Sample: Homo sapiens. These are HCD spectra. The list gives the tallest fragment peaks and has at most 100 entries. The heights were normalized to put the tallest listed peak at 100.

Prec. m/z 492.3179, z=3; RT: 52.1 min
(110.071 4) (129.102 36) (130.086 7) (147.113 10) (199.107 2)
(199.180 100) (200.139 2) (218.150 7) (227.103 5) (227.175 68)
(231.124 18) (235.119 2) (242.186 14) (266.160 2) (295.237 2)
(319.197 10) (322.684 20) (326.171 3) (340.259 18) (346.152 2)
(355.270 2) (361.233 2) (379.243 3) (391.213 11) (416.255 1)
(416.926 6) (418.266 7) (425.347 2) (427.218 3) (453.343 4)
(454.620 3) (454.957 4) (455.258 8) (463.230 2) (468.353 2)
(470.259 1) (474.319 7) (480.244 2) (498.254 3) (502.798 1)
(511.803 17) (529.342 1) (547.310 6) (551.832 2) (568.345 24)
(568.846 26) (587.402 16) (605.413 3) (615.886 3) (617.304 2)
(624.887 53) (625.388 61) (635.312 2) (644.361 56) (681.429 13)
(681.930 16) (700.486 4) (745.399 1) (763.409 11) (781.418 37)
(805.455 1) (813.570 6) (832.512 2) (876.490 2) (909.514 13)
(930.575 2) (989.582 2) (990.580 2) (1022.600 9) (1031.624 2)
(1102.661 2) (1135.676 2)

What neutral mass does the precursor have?
The m/z less the proton mass (1.00728), all multiplied by 3, is 1473.932 Da.

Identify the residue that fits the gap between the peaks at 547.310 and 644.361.
Observed 97.051, residue mass 97.053, matched to proline (P).

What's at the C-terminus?
Lysine, symbol K.

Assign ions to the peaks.
y1 +K 147.113 | y2 +A 218.150 | y3 +T 319.197 | y4 +V 418.266 | y5 +E 547.310 | y6 +P 644.361 | y6++ 322.684 | y7 +H 781.418 | y7++ 391.213 | y8 +K 909.514 | y8++ 455.258 | y9 +L 1022.600 | y9++ 511.803 | y10 +L 1135.676 | y10++ 568.345 | y11++ +L 624.887 | y11+++ 416.926 | y12++ +L 681.429 | y12+++ 454.620 | b2 +LL 227.175 | b3 +L 340.259 | b4 +L 453.343 | b9++ 529.342 | y1-H2O 129.102 | y1-NH3 130.086 | y2-H2O 200.139 | y7-H2O 763.409 | y9-H2O++ 502.798 | y11-H2O++ 615.886 | b7-H2O 813.570 | a2 199.180 | a4 425.347 | internal PE-CO 199.107 | internal PE 227.103 | internal HP 235.119 | internal LK 242.186 | internal KH 266.160 | internal PEV 326.171 | internal LLK 355.270 | internal LKH 379.243 | internal PEVT 427.218 | internal HPEV 463.230 | internal LLLK 468.353 | internal PEVTA 498.254 | Imm-H 110.071 | y12+++ iso1 454.957 | y10++ iso1 568.846 | y11++ iso1 625.388 | y12++ iso1 681.930

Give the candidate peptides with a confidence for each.
LLLLLKHPEVTAK (very high, 99%)